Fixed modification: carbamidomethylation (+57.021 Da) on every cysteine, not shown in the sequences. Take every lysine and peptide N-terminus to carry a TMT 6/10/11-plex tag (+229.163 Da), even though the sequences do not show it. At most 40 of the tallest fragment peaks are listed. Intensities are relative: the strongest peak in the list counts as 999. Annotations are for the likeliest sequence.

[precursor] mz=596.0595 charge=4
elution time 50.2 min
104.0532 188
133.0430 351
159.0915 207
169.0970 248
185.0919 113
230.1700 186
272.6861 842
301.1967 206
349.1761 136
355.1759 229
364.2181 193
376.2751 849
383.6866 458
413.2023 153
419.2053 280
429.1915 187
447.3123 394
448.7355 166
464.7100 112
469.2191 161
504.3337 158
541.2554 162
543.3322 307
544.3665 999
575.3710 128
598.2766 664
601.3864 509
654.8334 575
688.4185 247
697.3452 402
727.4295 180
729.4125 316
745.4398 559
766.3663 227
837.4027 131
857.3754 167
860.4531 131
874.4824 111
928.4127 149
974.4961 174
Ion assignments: y1 +K (376.2751) | y2 +Q (504.3337) | y3 +A (575.3710) | y6 +PSD (874.4824) | y10^2 (654.8334) | b3 +DVV (543.3322) | b4 +W (729.4125) | b5 +M (860.4531) | b6 +N (974.4961) | imm M (104.0532) | imm W (159.0915) | tag ion (230.1700)
Proposed peptide: DVVWMNVPSIDPSDAQK with a sodium ion in place of a proton (+21.982 Da) (unlocalised)
ID confidence: 90%
Taxon: Oceanidesulfovibrio marinus | Precursor neutral mass: 2380.209 Da

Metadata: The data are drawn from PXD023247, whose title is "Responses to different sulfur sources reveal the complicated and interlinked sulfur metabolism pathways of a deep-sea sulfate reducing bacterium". Sampled organism(s): Oceanidesulfovibrio marinus. Protein digestion was performed with trypsin. Fragmentation: HCD; instrument: Q Exactive Plus.